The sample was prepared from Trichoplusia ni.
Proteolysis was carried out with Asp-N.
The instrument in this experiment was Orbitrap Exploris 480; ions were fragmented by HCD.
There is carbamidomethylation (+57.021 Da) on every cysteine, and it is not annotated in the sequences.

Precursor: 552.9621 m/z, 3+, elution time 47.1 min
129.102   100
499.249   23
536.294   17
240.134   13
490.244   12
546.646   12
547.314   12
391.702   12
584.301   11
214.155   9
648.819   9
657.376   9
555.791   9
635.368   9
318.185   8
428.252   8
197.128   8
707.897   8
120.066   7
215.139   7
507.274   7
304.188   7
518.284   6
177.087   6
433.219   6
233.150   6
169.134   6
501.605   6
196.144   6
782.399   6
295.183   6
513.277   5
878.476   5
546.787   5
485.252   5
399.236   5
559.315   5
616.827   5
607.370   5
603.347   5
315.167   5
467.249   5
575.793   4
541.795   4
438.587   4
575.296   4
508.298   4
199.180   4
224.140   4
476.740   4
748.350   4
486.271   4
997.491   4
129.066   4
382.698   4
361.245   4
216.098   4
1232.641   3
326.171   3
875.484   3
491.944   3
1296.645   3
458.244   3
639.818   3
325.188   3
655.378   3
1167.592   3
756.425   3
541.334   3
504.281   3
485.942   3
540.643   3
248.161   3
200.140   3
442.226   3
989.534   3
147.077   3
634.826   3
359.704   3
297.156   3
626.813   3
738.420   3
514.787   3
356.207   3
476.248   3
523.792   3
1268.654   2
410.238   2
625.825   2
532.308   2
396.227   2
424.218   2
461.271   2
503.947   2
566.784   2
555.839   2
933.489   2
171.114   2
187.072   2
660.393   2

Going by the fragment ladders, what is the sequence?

A precursor at m/z 552.9621 with charge 3+ means a neutral mass of 1655.864 Da.

Beginning at water plus a proton (19.018), read the y ions from the C-terminus:
y1 120.066: +101.048 = T
y2 233.150: +113.084 = L/I
y3 361.245: +128.095 = K
y ion 547.314: +186.069 = a mass that would fit W, or A + D, or E + G
y ion 660.393: +113.079 = L/I
y ion 875.484: +215.091 = a mass that would fit N + T, or Q + S
How far from the last y ion to MH+? 781.39 = a gap of unknown composition

Here is the b series, read from the N-terminus and starting from a proton (1.007):
b ion 399.236: +398.229 = a gap of unknown composition
b ion 536.294: +137.058 = H
b ion 635.368: +99.074 = V
b ion 782.399: +147.031 = M(+15.99)
b ion 997.491: +215.092 = a mass that would fit N + T, or Q + S
b ion 1167.592: +170.101 = a mass that would fit A + V, or G + L/I
b ion 1296.645: +129.053 = E
Mass difference, last b ion to MH+ minus H2O: 342.22 = a gap of unknown composition

From b 1167.592, y 547.314 and the neutral mass: 57.03 = G

From these steps alone: [398.229 Da]HVM(+15.99)[215.092 Da]LGEKLT. L is written for L/I.

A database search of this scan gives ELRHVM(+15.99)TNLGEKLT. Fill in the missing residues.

398.229 = ELR (calculated 398.228)
215.092 = TN (calculated 215.091)
Peptide mass: 1655.866 Da (calculated).

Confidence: 99%
Peak labels: 120.066: y1, 215.139: a2, 233.150: y2, 297.156: GEK-H2O internal, 315.167: GEK internal, 318.185: b5++, 361.245: y3, 382.698: b6-H2O++, 391.702: b6++, 399.236: b3, 428.252: LGEK internal, 433.219: b7-H2O++, 442.226: b7++, 490.244: b8-H2O++, 499.249: b8++, 508.298: a4, 518.284: b4-H2O, 536.294: b4, 546.787: b9-H2O++, 547.314: y5, 555.791: b9++, 575.296: b10-H2O++, 575.793: b10-NH3++, 584.301: b10++, 607.370: a5, 635.368: b5, 639.818: b11-H2O++, 648.819: b11++, 660.393: y6, 756.425: y7-H2O, 782.399: b6, 875.484: y8, 933.489: b8-CH4SO, 997.491: b8, 1167.592: b10, 1232.641: b11-CH4SO, 1296.645: b11